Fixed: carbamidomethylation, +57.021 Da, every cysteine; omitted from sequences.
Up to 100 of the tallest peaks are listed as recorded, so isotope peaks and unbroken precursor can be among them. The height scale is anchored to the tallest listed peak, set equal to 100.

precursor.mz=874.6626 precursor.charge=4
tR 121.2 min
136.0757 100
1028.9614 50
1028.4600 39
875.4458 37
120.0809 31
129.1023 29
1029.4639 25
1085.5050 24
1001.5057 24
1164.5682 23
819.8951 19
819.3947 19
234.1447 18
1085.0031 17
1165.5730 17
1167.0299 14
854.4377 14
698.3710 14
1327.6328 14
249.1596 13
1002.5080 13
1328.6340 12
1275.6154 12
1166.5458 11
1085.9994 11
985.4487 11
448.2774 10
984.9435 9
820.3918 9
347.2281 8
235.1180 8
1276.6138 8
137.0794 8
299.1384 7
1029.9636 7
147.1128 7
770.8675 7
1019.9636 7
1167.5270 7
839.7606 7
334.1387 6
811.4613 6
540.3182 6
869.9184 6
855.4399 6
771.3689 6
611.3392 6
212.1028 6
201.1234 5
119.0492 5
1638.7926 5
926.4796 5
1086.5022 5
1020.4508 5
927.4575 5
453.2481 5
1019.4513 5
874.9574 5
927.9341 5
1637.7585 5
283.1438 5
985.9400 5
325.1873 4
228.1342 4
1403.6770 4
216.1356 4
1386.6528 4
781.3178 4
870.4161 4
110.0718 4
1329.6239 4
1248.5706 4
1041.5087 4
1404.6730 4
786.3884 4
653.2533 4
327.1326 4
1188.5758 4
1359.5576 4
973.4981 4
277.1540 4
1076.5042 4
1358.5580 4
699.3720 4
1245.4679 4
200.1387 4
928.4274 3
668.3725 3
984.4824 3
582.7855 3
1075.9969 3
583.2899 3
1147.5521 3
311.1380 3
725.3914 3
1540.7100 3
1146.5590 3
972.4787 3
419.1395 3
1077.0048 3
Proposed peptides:
* KSPNIQGEFYYISDDTPHQSFDDISYTLSK (confidence 0.99)
Theoretical neutral mass: 3494.6154 Da
Bonds covered: 25 of 29
Species: Mus musculus
Precursor neutral mass: 3494.621 Da
What each peak is: 110.0718 imm. H, 120.0809 imm. F, 129.1023 y1-H2O, 136.0757 imm. Y, 137.0794 imm. Y iso1, 147.1128 y1, 200.1387 int. NI-CO, 201.1234 int. IS, 212.1028 int. PN, 216.1356 b2, 228.1342 int. NI, 234.1447 y2, 235.1180 int. PH, 249.1596 int. YI-CO, 277.1540 int. YI, 283.1438 int. FY-CO, 299.1384 int. YY-CO, 311.1380 int. FY, 325.1873 int. PNI, 327.1326 int. YY, 334.1387 int. GEF, 347.2281 y3, 419.1395 int. SDDT, 448.2774 y4, 453.2481 int. PNIQ, 540.3182 b5, 582.7855 b10++, 583.2899 b10++ iso1, 611.3392 y5, 668.3725 b6, 698.3710 y6, 699.3720 y6 iso1, 725.3914 b7, 770.8675 y13++, 771.3689 y13++ iso1, 811.4613 y7, 819.3947 y14++, 819.8951 y14++ iso1, 820.3918 y14++ iso2, 854.4377 b8, 855.4399 b8 iso1, 869.9184 y15++, 870.4161 y15++ iso1, 926.4796 y8, 984.4824 b9-NH3, 984.9435 y17++, 985.4487 y17++ iso1, 1001.5057 b9, 1002.5080 b9 iso1, 1019.4513 y18-H2O++, 1028.4600 y18++, 1028.9614 y18++ iso1, 1029.4639 y18++ iso2, 1029.9636 y18++ iso3, 1041.5087 y9, 1075.9969 y19-H2O++, 1076.5042 y19-H2O++ iso1, 1077.0048 y19-H2O++ iso2, 1085.0031 y19++, 1085.5050 y19++ iso1, 1085.9994 y19++ iso2, 1086.5022 y19++ iso3, 1146.5590 b10-H2O, 1147.5521 b10-NH3, 1164.5682 b10, 1165.5730 b10 iso1, 1188.5758 y10, 1275.6154 y11, 1276.6138 y11 iso1, 1327.6328 b11, 1328.6340 b11 iso1, 1386.6528 y12-NH3, 1403.6770 y12, 1404.6730 y12 iso1

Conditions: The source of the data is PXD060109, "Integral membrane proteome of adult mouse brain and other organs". The sample originates from Mus musculus. Conditions of this sample: genotype: wild type; material: kidney; extract: integral membrane fraction (carbonate-extracted); time: adult. Enzymatic digestion was performed using trypsin.